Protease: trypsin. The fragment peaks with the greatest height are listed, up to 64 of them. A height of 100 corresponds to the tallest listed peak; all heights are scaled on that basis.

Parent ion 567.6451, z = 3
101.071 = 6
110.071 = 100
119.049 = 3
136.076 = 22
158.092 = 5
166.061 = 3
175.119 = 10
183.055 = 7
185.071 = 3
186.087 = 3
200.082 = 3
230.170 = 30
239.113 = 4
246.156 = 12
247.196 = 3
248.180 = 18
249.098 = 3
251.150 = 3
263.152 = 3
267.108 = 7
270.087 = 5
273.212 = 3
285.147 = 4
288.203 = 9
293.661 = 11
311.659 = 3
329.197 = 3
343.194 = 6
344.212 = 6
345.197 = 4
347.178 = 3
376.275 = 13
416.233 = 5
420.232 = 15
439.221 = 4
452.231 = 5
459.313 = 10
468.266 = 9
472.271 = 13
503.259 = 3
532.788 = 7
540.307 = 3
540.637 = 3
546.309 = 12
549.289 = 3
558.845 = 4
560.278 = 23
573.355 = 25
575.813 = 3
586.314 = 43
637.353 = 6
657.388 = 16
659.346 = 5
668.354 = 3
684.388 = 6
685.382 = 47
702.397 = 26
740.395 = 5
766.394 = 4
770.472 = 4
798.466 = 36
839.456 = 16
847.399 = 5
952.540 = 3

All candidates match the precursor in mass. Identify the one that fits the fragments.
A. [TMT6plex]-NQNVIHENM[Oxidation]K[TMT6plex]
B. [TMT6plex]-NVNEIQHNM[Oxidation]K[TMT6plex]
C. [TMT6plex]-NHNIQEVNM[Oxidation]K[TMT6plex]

[TMT6plex]-NQNVIHENM[Oxidation]K[TMT6plex], listed as A. Match counts for b and y ions: 11 for A, 4 for B and 4 for C.

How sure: high
Peak identities:
110.071 Imm-H
685.382 b(4)
586.314 b(3)
798.466 b(5)
230.170 intact tag
702.397 y(4)-CH4SO
573.355 y(3)-CH4SO
839.456 y(5)-CH4SO
657.388 a(4)
420.232 y(5)-CH4SO^2
376.275 y(1)
472.271 b(2)
546.309 precursor-CH4SO^3
459.313 y(2)-CH4SO
468.266 b(6)^2
532.788 b(7)^2
267.108 HE internal
344.212 b(1)
101.071 Imm-Q
637.353 y(3)
452.231 y(5)^2
766.394 y(4)
239.113 HE-CO internal
770.472 a(5)
251.150 IH internal
668.354 b(4)-NH3
952.540 y(6)-CH4SO
249.098 HE-H2O internal